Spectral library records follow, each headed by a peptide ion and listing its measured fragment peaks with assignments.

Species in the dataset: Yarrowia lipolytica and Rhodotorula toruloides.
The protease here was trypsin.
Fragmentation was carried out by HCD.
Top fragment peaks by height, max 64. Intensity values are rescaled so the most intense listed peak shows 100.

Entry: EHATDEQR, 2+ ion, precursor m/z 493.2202
#1 110.071 : 9% "Imm-H"
#2 136.075 : 2%
#3 156.076 : 2%
#4 158.092 : 1% "y1-NH3"
#5 166.060 : 4%
#6 175.118 : 6% "y1"
#7 176.081 : 1%
#8 178.316 : 2%
#9 204.076 : 2%
#10 209.103 : 2% "internal HA"
#11 221.080 : 1%
#12 221.103 : 21%
#13 237.123 : 4%
#14 239.114 : 5% "a2"
#15 249.098 : 47% "b2-H2O"
#16 250.082 : 6%
#17 265.119 : 1% "y4-H2O 2+"
#18 267.109 : 41% "b2"
#19 286.151 : 1% "y2-NH3"
#20 292.141 : 2%
#21 303.140 : 1%
#22 303.177 : 16% "y2"
#23 320.135 : 12% "b3-H2O"
#24 338.146 : 11% "b3"
#25 403.172 : 1%
#26 414.210 : 1% "y3-H2O"
#27 414.783 : 3%
#28 414.893 : 1%
#29 419.694 : 4% "y7-H2O 2+"
#30 421.184 : 3% "b4-H2O"
#31 428.631 : 1%
#32 428.699 : 27% "y7 2+"
#33 432.221 : 13% "y3"
#34 433.695 : 1%
#35 439.193 : 1% "b4"
#36 465.283 : 3%
#37 466.206 : 2%
#38 466.696 : 1%
#39 475.211 : 23%
#40 475.703 : 11%
#41 484.156 : 2%
#42 484.216 : 92% "p-H2O 2+"
#43 518.199 : 2%
#44 535.288 : 1%
#45 536.210 : 5% "b5-H2O"
#46 547.248 : 13% "y4"
#47 554.222 : 3% "b5"
#48 604.268 : 1%
#49 630.293 : 1%
#50 630.837 : 1%
#51 631.278 : 1%
#52 648.296 : 41% "y5"
#53 665.257 : 1% "b6-H2O"
#54 683.263 : 2% "b6"
#55 701.322 : 4% "y6-H2O"
#56 719.219 : 1%
#57 719.333 : 100% "y6"
#58 720.364 : 6%
#59 793.305 : 1% "b7-H2O"
#60 811.328 : 1% "b7"
#61 856.404 : 1%
Certainty: very strong

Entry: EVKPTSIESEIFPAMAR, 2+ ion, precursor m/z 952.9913
#1 117.078 : 3%
#2 118.350 : 3%
#3 122.570 : 3%
#4 129.101 : 67%
#5 171.672 : 4%
#6 175.118 : 4% "y1"
#7 178.320 : 43%
#8 183.811 : 5%
#9 201.122 : 7% "a2"
#10 228.168 : 4%
#11 295.818 : 4%
#12 357.210 : 5% "b3"
#13 428.248 : 5%
#14 454.271 : 6% "b4"
#15 545.284 : 18% "y5"
#16 660.296 : 5%
#17 692.357 : 9% "y6"
#18 774.892 : 19% "y14 2+"
#19 805.438 : 10% "y7"
#20 829.929 : 5% "y15-H2O 2+"
#21 838.936 : 38% "y15 2+"
#22 888.465 : 7% "y16 2+"
#23 934.472 : 8% "y8"
#24 935.493 : 6%
#25 943.987 : 88% "p-H2O 2+"
#26 944.463 : 7% "p-NH3 2+"
#27 1021.516 : 22% "y9"
#28 1150.559 : 19% "y10"
#29 1263.634 : 9% "y11"
#30 1350.675 : 15% "y12"
#31 1378.712 : 5%
#32 1421.700 : 8%
#33 1451.725 : 9% "y13"
#34 1548.770 : 100% "y14"
#35 1549.796 : 8%
Certainty: very strong

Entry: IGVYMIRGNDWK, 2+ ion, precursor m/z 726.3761
#1 110.070 : 1%
#2 120.080 : 2%
#3 124.392 : 2%
#4 124.401 : 1%
#5 129.101 : 6% "y1-H2O"
#6 130.085 : 4% "y1-NH3"
#7 136.074 : 4% "Imm-Y"
#8 141.270 : 1%
#9 147.112 : 8% "y1"
#10 147.752 : 1%
#11 150.062 : 1%
#12 150.635 : 1%
#13 159.091 : 6% "Imm-W"
#14 171.111 : 4% "b2"
#15 178.308 : 2%
#16 178.325 : 5%
#17 185.091 : 1%
#18 208.106 : 2%
#19 270.181 : 4% "b3"
#20 288.169 : 3%
#21 298.154 : 2%
#22 315.179 : 2% "y2-H2O"
#23 316.164 : 5% "y2-NH3"
#24 333.191 : 40% "y2"
#25 333.647 : 2%
#26 337.150 : 10%
#27 422.238 : 4%
#28 433.239 : 2% "b4"
#29 450.235 : 8%
#30 467.261 : 2%
#31 501.337 : 6%
#32 507.270 : 1%
#33 562.325 : 3%
#34 563.320 : 2%
#35 580.345 : 5%
#36 590.806 : 2%
#37 591.789 : 7% "y9 2+"
#38 612.041 : 2%
#39 619.281 : 3% "y5"
#40 639.321 : 2%
#41 641.322 : 6% "y10 2+"
#42 669.834 : 14% "y11 2+"
#43 708.439 : 52%
#44 709.423 : 100%
#45 709.569 : 3%
#46 716.858 : 2%
#47 717.373 : 4% "p-H2O 2+"
#48 717.860 : 4% "p-NH3 2+"
#49 775.384 : 5% "y6"
#50 833.479 : 2%
#51 850.382 : 3%
#52 888.466 : 6% "y7"
#53 891.424 : 2%
#54 949.449 : 3%
#55 1006.468 : 3%
#56 1019.508 : 10% "y8"
#57 1046.505 : 2%
#58 1119.559 : 72% "b10"
#59 1135.512 : 2%
#60 1164.544 : 2%
#61 1165.545 : 2% "y9-NH3"
#62 1182.573 : 14% "y9"
#63 1305.639 : 11% "b11"
#64 1338.667 : 4% "y11"
Certainty: very strong

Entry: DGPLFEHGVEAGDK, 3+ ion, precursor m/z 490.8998
#1 110.070 : 16% "Imm-H"
#2 120.080 : 5% "Imm-F"
#3 127.086 : 5% "internal GP-CO"
#4 129.101 : 13% "y1-H2O"
#5 130.085 : 8% "y1-NH3"
#6 136.075 : 3%
#7 145.060 : 10% "a2"
#8 147.112 : 14% "y1"
#9 155.081 : 3% "internal GP"
#10 173.055 : 9% "b2"
#11 178.312 : 4%
#12 183.148 : 14% "internal PL-CO"
#13 207.075 : 4%
#14 211.143 : 5% "internal PL"
#15 224.102 : 21%
#16 233.165 : 3%
#17 249.124 : 4% "internal FE-CO"
#18 251.113 : 5%
#19 252.097 : 13% "b3-H2O"
#20 258.145 : 3%
#21 270.107 : 7% "b3"
#22 277.118 : 3% "internal FE"
#23 312.660 : 6%
#24 319.160 : 4% "y3"
#25 337.186 : 4%
#26 341.170 : 4%
#27 376.707 : 3%
#28 380.158 : 3%
#29 390.197 : 11% "y4"
#30 406.698 : 35% "y8 2+"
#31 414.176 : 5% "internal FEH"
#32 421.546 : 3%
#33 427.541 : 4%
#34 433.550 : 100% "y12 3+"
#35 437.177 : 13%
#36 441.564 : 4%
#37 452.556 : 7% "y13 3+"
#38 453.704 : 3%
#39 462.214 : 12% "y9-H2O 2+"
#40 471.219 : 15% "y9 2+"
#41 501.336 : 3%
#42 519.241 : 12% "y5"
#43 522.259 : 4%
#44 531.786 : 4%
#45 535.745 : 3% "y10-H2O 2+"
#46 544.754 : 87% "y10 2+"
#47 550.264 : 8%
#48 576.766 : 4% "b11 2+"
#49 601.296 : 67% "y11 2+"
#50 601.806 : 3%
#51 606.297 : 3%
#52 613.318 : 3%
#53 618.308 : 5% "y6"
#54 637.301 : 4%
#55 649.822 : 43% "y12 2+"
#56 661.843 : 7%
#57 675.329 : 28% "y7"
#58 678.331 : 4% "y13 2+"
#59 681.354 : 3%
#60 683.326 : 11%
#61 729.824 : 3%
#62 812.388 : 16% "y8"
#63 941.428 : 9% "y9"
#64 1088.501 : 9% "y10"
Certainty: very strong